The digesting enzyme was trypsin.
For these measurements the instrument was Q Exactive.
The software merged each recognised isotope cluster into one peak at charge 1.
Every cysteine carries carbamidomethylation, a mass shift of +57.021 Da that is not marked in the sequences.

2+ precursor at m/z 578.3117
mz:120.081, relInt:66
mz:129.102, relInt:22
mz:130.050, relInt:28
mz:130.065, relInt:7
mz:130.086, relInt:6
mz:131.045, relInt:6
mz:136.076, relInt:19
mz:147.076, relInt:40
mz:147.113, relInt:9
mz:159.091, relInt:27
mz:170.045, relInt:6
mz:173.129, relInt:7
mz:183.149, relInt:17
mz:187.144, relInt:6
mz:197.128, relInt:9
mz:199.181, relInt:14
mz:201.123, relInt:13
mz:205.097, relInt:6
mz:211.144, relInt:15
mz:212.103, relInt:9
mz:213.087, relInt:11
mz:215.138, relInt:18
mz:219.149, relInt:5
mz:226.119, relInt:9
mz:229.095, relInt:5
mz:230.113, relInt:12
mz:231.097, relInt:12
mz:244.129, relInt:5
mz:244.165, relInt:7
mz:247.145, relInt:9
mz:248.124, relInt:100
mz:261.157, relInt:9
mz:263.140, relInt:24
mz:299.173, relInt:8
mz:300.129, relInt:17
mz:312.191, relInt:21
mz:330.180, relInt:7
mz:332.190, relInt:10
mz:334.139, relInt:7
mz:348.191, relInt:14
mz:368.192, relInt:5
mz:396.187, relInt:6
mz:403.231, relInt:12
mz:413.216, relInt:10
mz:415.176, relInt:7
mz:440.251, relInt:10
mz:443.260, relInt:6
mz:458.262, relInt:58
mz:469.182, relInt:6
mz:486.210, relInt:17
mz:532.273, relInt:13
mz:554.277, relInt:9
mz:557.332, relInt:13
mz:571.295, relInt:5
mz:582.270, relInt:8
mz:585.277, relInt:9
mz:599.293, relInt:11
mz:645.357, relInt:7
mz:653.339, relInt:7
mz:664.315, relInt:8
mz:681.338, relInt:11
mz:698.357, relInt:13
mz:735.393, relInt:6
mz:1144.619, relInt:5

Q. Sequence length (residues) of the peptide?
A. 10 residues in total.

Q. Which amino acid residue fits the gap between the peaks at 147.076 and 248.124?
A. The residue mass of threonine (T) is 101.048, which matches the gap of 101.048.

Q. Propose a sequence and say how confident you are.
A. WNNAIVPITQ
Assignment confidence: high
Also possible: nothing close

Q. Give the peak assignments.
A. 147.08 = y1+, 248.12 = y2+, 458.26 = y4+, 557.33 = y5+, 415.18 = b3+, 486.21 = b4+, 599.29 = b5+, 698.36 = b6+, 130.05 = y1-NH3+, 230.11 = y2-H2O+, 231.10 = y2-NH3+, 440.25 = y4-H2O+, 469.18 = b4-NH3+, 582.27 = b5-NH3+, 681.34 = b6-NH3+, 571.30 = a5+, 183.15 = int PI-CO, 187.14 = int IT-CO, 197.13 = int VP, 211.14 = int PI, 215.14 = int IT, 229.10 = int NN, 299.17 = int NAI, 300.13 = int NNA, 312.19 = int PIT, 413.22 = int NNAI, 159.09 = immonium W